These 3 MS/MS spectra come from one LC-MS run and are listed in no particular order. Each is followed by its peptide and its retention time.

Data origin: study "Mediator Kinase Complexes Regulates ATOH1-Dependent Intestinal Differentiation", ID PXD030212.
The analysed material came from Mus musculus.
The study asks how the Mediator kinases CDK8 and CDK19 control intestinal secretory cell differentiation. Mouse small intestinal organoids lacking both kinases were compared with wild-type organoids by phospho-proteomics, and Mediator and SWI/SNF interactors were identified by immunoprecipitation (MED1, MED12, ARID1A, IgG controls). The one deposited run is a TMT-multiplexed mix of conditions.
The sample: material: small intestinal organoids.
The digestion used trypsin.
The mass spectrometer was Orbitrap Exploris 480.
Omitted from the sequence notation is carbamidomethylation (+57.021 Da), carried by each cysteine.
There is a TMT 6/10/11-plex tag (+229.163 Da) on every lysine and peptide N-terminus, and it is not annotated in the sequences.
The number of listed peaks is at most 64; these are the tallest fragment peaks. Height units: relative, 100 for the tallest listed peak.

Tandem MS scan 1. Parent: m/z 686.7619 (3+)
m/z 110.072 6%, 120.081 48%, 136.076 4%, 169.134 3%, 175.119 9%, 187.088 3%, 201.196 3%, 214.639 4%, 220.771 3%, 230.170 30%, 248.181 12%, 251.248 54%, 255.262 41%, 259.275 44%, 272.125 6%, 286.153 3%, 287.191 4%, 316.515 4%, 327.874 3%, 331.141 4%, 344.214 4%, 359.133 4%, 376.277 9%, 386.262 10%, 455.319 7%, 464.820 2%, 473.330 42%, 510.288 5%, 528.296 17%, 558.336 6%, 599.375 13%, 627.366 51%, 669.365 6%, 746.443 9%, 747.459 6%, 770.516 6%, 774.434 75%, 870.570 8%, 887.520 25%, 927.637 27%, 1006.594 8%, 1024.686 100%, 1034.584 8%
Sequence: GGPSVFIFPPKPK (good); else GGPSVFLFPPKPK (speculative)
These differ only by I and L, which have the same mass.
Assigned peaks (first sequence): Imm-F = 120.081 | cleaved tag = 230.170 | b1 = 287.191 | b2 = 344.214 | y1 = 376.277 | y2-18 = 455.319 | y2 = 473.330 | b4-18 = 510.288 | b4 = 528.296 | b5 = 627.366 | a6 = 746.443 | b6 = 774.434 | b7 = 887.520 | y4 = 927.637 | a8 = 1006.594 | y5 = 1024.686 | b8 = 1034.584
Elution time: 93.5 minutes

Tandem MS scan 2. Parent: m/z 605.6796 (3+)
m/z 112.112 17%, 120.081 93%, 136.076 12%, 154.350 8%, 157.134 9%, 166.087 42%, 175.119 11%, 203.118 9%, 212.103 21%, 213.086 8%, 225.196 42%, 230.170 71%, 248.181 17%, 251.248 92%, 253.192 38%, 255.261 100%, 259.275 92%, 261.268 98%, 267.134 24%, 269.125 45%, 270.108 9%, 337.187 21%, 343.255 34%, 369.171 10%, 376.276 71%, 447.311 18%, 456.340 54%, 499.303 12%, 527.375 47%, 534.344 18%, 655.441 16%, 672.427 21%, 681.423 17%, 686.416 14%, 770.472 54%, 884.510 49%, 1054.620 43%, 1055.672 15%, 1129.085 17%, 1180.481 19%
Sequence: ILAQDNLGLPNGLTF (firm)
Assigned peaks: Imm-F = 120.081 | y1 = 166.087 | cleaved tag = 230.170 | y2 = 267.134 | PNG internal = 269.125 | b1 = 343.255 | b2 = 456.340 | b3 = 527.375 | b4 = 655.441 | b5 = 770.472 | b6 = 884.510 | b8 = 1054.620
Elution time: 141.1 minutes

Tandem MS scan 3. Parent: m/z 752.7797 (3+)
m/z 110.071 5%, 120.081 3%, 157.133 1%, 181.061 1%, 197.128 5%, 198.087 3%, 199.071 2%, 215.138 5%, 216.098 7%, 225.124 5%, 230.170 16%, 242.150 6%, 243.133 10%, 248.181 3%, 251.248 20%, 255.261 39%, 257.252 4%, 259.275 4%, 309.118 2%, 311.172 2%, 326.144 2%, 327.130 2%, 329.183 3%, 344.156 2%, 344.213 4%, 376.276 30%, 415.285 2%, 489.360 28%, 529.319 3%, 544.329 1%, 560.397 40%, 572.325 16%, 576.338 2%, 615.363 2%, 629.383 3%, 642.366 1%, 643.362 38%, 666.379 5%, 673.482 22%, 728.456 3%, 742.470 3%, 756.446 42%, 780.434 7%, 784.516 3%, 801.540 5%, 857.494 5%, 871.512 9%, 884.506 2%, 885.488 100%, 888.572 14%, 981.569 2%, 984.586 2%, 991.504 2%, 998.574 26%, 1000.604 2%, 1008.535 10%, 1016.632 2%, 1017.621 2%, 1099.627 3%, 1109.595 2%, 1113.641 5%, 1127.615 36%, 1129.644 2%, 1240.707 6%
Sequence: NVQ(deam)ALEIELQSQLALK (good); else N(deam)VQALEIELQSQLALK (speculative)
Positional isomers that this scan does not fully resolve.
Assigned peaks (first sequence): QS-18 internal = 198.087 | LE-28 internal = 215.138 | QS internal = 216.098 | LE-18 internal = 225.124 | cleaved tag = 230.170 | LQ internal = 242.150 | LE internal = 243.133 | LQS-18 internal = 311.172 | QSQ-18 internal = 326.144 | LQS internal = 329.183 | QSQ internal = 344.156 | b1 = 344.213 | y1 = 376.276 | a2 = 415.285 | y2 = 489.360 | a3 = 544.329 | y3 = 560.397 | b3 = 572.325 | a4 = 615.363 | b4 = 643.362 | y4 = 673.482 | a5 = 728.456 | b5 = 756.446 | y5-17 = 784.516 | y5 = 801.540 | a6 = 857.494 | b6 = 885.488 | y6 = 888.572 | b7 = 998.574 | y7 = 1016.632 | a8 = 1099.627 | b8-18 = 1109.595 | b8 = 1127.615 | b9 = 1240.707
Elution time: 132.3 minutes